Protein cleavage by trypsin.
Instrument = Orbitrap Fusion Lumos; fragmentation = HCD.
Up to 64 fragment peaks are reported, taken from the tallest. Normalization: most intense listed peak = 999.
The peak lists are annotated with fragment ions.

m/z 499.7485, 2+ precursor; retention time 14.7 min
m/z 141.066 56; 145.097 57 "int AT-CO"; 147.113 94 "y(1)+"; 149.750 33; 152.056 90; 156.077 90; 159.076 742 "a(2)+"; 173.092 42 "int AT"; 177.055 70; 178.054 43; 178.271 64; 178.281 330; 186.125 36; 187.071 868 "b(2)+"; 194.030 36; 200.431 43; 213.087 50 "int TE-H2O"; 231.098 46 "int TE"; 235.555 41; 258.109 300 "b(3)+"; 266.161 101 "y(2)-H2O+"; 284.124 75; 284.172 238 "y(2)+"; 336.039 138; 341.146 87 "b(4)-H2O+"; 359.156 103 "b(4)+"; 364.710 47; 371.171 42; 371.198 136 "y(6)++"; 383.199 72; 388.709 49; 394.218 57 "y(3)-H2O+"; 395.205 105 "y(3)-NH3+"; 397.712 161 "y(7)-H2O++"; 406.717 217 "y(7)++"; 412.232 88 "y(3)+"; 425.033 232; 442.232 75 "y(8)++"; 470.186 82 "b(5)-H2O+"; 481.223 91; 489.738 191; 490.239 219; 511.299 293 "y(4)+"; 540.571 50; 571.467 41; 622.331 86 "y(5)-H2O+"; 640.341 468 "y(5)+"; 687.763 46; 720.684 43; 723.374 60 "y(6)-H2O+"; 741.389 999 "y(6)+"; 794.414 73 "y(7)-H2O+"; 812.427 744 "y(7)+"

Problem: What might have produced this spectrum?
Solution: DAATEVQHK, 0.99